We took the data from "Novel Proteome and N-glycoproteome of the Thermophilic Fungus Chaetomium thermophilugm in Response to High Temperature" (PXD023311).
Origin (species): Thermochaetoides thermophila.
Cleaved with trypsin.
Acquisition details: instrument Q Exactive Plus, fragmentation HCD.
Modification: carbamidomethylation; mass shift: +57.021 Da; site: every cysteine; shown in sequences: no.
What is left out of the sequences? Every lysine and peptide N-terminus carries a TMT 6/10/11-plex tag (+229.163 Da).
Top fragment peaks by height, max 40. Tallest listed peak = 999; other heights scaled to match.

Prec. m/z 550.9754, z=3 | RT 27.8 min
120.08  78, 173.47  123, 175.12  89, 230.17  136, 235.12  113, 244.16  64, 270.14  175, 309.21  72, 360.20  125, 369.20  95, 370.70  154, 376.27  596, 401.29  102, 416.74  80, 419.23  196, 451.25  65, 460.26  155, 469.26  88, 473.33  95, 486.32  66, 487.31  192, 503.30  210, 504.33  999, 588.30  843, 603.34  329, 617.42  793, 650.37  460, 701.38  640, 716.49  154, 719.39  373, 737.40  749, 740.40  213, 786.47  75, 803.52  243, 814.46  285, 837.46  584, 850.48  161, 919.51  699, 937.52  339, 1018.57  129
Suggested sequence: GWDLLPHSDLIR [near certain, 99%]
Calculated monoisotopic mass: 1649.9092 Da; Error: -2.9 ppm; Neutral mass: 1649.904 Da; Order taken from the database: G1-D3, S8-D9
Peak identities: 175.12 = y(1) +R, 401.29 = y(3) +LI, 603.34 = y(5) +SD, 740.40 = y(6) +H, 370.70 = y(6)²⁺, 837.46 = y(7) +P, 419.23 = y(7)²⁺, 588.30 = b(3) +GWD, 701.38 = b(4) +L, 814.46 = b(5) +L, 786.47 = a(5), 230.17 = whole tag